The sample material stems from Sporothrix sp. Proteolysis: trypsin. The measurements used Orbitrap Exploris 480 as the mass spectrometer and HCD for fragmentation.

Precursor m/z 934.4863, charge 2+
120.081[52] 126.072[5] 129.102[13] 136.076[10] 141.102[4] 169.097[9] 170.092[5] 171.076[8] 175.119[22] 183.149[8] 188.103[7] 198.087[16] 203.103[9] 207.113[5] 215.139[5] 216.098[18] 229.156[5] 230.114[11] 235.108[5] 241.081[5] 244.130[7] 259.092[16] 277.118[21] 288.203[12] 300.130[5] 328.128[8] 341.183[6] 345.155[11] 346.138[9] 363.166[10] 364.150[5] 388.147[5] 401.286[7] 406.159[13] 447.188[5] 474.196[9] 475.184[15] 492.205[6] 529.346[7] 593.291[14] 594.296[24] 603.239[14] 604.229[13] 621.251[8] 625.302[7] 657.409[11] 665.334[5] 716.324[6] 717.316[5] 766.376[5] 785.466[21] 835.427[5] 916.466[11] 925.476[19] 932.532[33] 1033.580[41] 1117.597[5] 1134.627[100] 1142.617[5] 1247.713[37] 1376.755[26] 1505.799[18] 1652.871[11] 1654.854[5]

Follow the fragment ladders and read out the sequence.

With a charge of 2+, the precursor at m/z 934.4863 amounts to 1866.958 Da as a neutral molecule.

Reading from the C-terminal end, the y series starts at water plus a proton (19.018):
y1 175.119: +156.101 = R
y2 288.203: +113.084 = L/I
y3 401.286: +113.083 = L/I
y4 529.346: +128.060 = Q
y5 657.409: +128.063 = Q
y6 785.466: +128.057 = Q
y7 932.532: +147.066 = F
y8 1033.580: +101.048 = T
y9 1134.627: +101.047 = T
y10 1247.713: +113.086 = L/I
y11 1376.755: +129.042 = E
y12 1505.799: +129.044 = E
y13 1652.871: +147.072 = F
From the end of the y ladder to the whole peptide (MH+): 215.09 = a gap (could be N + T, or Q + S, in either order)

b ladder as read from the N-terminus, with a proton (1.007) as the base:
b2 216.098: +215.091 = a gap (could be N + T, or Q + S, in either order)
b3 363.166: +147.068 = F
b4 492.205: +129.039 = E
b5 621.251: +129.046 = E

Partial sequence: <gap 215.091>FEELTTFQQQLLR. Mass does not tell L from I, so L stands for either.

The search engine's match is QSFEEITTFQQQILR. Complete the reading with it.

QS accounts for the 215.091 gap (calc. 215.091).
Calculated mass 1866.948 Da; observed 1866.958 Da.

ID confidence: 0.99
Identified fragments: 1134.627 y9; 120.081 immonium F; 1033.580 y8; 1247.713 y10; 932.532 y7; 1376.755 y11; 175.119 y1; 785.466 y6; 277.118 int. FE; 925.476 parent-H2O 2+; 1505.799 y12; 216.098 b2; 198.087 b2-H2O; 259.092 int. EE; 475.184 b4-NH3; 603.239 b5-H2O; 406.159 int. FEE; 604.229 b5-NH3; 288.203 y2; 657.409 y5; 345.155 b3-H2O; 1652.871 y13; 363.166 b3; 474.196 b4-H2O; 346.138 b3-NH3; 203.103 int. TT; 621.251 b5; 401.286 y3; 188.103 a2; 529.346 y4; 492.205 b4; 716.324 b6-H2O; 1117.597 y9-NH3; 215.139 int. IT; 717.316 b6-NH3; 235.108 int. SF; 364.150 int. SFE; 207.113 int. SF-CO; 241.081 int. EE-H2O